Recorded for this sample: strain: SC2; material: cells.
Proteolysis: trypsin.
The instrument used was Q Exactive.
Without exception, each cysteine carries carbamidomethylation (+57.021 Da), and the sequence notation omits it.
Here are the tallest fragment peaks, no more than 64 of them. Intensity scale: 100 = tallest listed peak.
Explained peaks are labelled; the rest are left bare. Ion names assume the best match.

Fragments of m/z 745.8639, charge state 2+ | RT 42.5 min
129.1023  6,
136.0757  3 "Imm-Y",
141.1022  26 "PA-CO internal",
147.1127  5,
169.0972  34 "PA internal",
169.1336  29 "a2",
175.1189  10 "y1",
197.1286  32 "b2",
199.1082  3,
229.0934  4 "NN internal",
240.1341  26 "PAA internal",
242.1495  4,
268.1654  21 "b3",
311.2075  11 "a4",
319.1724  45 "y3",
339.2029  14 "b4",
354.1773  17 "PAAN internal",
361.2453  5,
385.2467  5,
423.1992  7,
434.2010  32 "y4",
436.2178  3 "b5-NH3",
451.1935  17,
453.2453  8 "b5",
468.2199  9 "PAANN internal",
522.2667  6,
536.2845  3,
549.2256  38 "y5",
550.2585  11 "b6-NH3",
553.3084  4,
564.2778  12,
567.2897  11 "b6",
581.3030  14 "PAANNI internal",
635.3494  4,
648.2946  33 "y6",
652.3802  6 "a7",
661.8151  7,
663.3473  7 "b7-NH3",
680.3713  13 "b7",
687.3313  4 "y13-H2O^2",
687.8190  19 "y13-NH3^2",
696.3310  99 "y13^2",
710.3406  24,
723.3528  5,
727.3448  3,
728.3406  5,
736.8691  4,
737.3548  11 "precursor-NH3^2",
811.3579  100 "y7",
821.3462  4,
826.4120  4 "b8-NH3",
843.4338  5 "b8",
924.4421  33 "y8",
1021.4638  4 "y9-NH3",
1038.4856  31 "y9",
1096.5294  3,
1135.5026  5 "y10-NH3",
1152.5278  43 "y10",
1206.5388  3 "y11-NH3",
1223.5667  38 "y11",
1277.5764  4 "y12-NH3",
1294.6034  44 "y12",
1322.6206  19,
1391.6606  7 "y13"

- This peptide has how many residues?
  Peptide length = 14 residues.

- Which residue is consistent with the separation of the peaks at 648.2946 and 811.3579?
  Peak-to-peak difference 163.0633; matches tyrosine (Y), residue mass 163.0633.

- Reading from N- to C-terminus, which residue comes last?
  Arginine, symbol R.

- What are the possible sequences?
  VPAANNIYVDDSGR, probability 99%

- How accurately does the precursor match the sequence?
  The calculated m/z equals 745.8653; accordingly, the error equals -1.9 ppm.